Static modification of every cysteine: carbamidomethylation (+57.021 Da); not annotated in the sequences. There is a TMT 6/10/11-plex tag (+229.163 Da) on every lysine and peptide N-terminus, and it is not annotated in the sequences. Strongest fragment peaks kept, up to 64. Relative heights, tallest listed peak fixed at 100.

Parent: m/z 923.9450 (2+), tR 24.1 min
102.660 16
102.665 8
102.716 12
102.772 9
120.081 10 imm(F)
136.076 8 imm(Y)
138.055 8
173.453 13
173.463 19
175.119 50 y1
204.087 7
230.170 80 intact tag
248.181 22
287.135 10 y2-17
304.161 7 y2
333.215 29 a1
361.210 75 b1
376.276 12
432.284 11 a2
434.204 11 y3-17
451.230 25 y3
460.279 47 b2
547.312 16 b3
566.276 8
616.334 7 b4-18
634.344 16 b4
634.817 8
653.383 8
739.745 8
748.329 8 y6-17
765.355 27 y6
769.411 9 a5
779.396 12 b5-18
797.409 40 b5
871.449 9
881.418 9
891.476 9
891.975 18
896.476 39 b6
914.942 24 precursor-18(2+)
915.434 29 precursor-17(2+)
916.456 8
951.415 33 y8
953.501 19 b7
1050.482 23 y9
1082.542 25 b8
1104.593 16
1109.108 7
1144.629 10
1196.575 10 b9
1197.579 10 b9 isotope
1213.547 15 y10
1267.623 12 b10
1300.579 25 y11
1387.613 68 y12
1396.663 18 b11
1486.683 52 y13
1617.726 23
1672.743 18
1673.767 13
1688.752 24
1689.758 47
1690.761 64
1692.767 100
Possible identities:
#1 MVSSYVGENAEFER [confident]
Modified residues: only the fixed ones | Molecular formula: C77[13C]4H124N19[15N]O27S | Calculated monoisotopic mass: 1845.8770 Da | Error: -0.8 ppm | Share of listed intensity explained: 63% | Bond coverage: 13 of 13 | From protein: Succinyl-CoA:3-ketoacid coenzyme A transferase 1, mitochondrial (OXCT1, P55809) | Position in protein: 111-124 | Observed mass: 1845.875 Da

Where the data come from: Sample origin: Homo sapiens. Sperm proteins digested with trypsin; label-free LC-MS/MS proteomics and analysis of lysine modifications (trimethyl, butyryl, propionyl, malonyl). Experimental condition: material: sperm from semen; clinical group: normal. Digest: trypsin. Acquisition details: instrument Orbitrap Fusion, fragmentation HCD.